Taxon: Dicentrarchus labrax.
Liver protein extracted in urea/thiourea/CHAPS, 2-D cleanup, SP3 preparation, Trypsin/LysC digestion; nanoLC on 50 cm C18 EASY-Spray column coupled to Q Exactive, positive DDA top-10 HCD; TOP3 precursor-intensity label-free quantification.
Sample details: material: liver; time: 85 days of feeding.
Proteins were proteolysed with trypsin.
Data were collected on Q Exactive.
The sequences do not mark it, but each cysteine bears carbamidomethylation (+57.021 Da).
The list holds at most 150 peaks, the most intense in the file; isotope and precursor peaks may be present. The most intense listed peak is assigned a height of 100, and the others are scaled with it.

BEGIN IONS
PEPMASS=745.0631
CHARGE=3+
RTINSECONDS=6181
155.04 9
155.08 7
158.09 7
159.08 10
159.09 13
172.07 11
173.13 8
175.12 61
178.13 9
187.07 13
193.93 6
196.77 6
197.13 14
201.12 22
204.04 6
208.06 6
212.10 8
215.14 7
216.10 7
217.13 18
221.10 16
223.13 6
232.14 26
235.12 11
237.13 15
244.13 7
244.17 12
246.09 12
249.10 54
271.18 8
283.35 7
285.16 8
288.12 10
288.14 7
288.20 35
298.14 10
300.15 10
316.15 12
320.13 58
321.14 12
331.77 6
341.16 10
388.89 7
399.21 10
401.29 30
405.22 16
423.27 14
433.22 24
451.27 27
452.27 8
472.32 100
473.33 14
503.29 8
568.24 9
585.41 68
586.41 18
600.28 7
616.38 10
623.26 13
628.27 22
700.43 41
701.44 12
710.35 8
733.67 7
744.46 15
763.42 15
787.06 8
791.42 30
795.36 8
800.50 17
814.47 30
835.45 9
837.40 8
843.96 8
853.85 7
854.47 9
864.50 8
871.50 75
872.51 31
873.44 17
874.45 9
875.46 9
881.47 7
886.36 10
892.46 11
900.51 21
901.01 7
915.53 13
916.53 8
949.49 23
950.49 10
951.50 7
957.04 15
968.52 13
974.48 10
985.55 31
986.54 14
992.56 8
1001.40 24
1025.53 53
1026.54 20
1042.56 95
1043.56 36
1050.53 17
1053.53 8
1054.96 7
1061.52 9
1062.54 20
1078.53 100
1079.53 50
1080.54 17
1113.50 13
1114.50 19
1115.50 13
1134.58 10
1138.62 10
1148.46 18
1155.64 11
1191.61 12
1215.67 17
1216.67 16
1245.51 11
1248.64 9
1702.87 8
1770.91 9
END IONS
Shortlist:
#1 ITVHPGWTGELGNGNDIAILR 0.99
Error: +1.1 ppm
Fragment annotation: 155.08 is PG internal, 158.09 is y1-NH3+, 159.08 is TG internal, 159.09 is imm(W), 172.07 is GN internal, 173.13 is TV-CO internal, 175.12 is y1+, 187.07 is GE internal, 197.13 is b2-H2O+, 201.12 is TV internal, 215.14 is b2+, 217.13 is b4-H2O++, 235.12 is HP internal, 237.13 is VH internal, 271.18 is y2-NH3+, 285.16 is LGN internal, 288.12 is TGE internal, 288.14 is WT internal, 288.20 is y2+, 300.15 is GEL internal, 341.16 is PGW internal, 401.29 is y3+, 423.27 is a4+, 451.27 is b4+, 452.27 is b4+ iso1, 472.32 is y4+, 473.33 is y4+ iso1, 585.41 is y5+, 586.41 is y5+ iso1, 628.27 is PGWTGE internal, 700.43 is y6+, 701.44 is y6+ iso1, 710.35 is b14++, 763.42 is a7+, 791.42 is b7+, 814.47 is y7+, 854.47 is y8-NH3+, 871.50 is y8+, 872.51 is y8+ iso1, 892.46 is b8+, 949.49 is b9+, 950.49 is b9+ iso1, 951.50 is b9+ iso2, 968.52 is y9-NH3+, 985.55 is y9+, 986.54 is y9+ iso1, 1025.53 is y10-NH3+, 1026.54 is y10-NH3+ iso1, 1042.56 is y10+, 1043.56 is y10+ iso1, 1050.53 is a10+, 1078.53 is b10+, 1079.53 is b10+ iso1, 1080.54 is b10+ iso2, 1138.62 is y11-NH3+, 1155.64 is y11+, 1191.61 is b11+, 1248.64 is b12+